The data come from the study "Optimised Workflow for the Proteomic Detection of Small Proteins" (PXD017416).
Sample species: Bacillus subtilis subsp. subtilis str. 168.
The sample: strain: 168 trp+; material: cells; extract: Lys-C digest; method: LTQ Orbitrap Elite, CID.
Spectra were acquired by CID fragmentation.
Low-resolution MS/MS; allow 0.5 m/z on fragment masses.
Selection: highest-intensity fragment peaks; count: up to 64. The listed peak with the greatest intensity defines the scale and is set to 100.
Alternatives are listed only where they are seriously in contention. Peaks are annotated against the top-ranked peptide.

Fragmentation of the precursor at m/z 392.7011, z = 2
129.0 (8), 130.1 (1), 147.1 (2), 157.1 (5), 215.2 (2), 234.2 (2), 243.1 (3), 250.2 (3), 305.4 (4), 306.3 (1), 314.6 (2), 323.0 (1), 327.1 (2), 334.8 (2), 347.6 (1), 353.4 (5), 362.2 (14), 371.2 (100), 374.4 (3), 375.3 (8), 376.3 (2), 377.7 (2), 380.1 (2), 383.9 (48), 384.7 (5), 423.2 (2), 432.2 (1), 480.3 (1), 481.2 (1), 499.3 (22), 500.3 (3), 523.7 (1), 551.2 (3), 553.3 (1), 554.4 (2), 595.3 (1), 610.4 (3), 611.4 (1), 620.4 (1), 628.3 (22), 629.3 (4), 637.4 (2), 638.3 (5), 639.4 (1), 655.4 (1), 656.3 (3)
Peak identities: 234.2 y(2) +SK | 362.2 y(4) +GA | 499.3 y(5) +H | 250.2 y(5)++ | 628.3 y(6) +E | 314.6 y(6)++ | 157.1 b(1) +(+43.01)-I | 423.2 b(3) +EH | 551.2 b(5) +GA | 638.3 b(6) +S | 383.9 prec-H2O++ | 500.3 y(5) 13C | 629.3 y(6) 13C | 639.4 b(6) 13C
Match: (+43.01)-IEHGASK
Estimated confidence: 85%
Alternatives: other (confidence 15%)
Chemical formula: C32H53N11O12; Calculated mass: 783.3875 Da; Precursor mass error: +0.2 ppm; Intensity explained: 44%; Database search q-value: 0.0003; Source protein: Iron-sulfur cluster assembly protein SufD (sufD, O32165); Position in protein: 337-343; Organism: Bacillus subtilis; Measured neutral mass: 783.388 Da; Residues whose order the peaks leave open: G4-A5